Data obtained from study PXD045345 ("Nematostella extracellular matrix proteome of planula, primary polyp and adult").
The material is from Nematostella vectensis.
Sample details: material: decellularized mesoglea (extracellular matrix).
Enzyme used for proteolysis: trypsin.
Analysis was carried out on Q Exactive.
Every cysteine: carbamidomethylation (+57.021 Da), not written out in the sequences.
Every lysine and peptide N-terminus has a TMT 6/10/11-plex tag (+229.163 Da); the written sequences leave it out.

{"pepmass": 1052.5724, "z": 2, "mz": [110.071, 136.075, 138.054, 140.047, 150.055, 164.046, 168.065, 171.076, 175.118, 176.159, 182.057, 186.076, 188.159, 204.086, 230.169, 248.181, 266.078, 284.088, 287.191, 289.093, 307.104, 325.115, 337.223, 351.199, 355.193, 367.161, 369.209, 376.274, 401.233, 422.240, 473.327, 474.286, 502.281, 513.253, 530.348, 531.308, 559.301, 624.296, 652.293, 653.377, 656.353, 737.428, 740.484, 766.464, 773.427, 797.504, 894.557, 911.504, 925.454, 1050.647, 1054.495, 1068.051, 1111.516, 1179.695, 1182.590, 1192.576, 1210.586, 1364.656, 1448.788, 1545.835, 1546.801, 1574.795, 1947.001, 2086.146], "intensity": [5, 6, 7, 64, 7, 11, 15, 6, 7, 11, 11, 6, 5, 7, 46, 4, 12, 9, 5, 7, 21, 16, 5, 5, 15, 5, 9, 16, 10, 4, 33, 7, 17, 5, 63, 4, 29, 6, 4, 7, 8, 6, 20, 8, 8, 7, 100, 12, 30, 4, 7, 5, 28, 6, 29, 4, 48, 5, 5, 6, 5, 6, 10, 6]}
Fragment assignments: y1 +K (376.274); y2 +P (473.327); y3 +G (530.348); y5 +PI (740.484); y6 +G (797.504); y7 +P (894.557); y9 +GV (1050.647); y10 +E (1179.695); y13 +PGD (1448.788); y14 +P (1545.835); y14^2 (773.427); b1 +G (287.191); b2 +N (401.233); b3 +T (502.281); b4 +G (559.301); b5 +P (656.353); b8 +PGD (925.454); b9 +E (1054.495); b10 +G (1111.516); b11 +V (1210.586); b13 +PG (1364.656); b15 +PI (1574.795); b11-18 (1192.576); a3 (474.286); a4 (531.308); a11 (1182.590); a15 (1546.801); internal VPGP (351.199); internal PPGD (367.161); internal PGPIG (422.240); intact tag (230.169)
Proposed sequence: GNTGPPGDEGVPGPIGPK
Estimated confidence: 0.99
PTMs: only the fixed ones
Molecular formula: C87[13C]8H152N22[15N]2O29
Mass error: -3.0 ppm
Matched intensity: 63%
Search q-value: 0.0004
Protein's organism: Nematostella vectensis
Precursor neutral mass: 2103.130 Da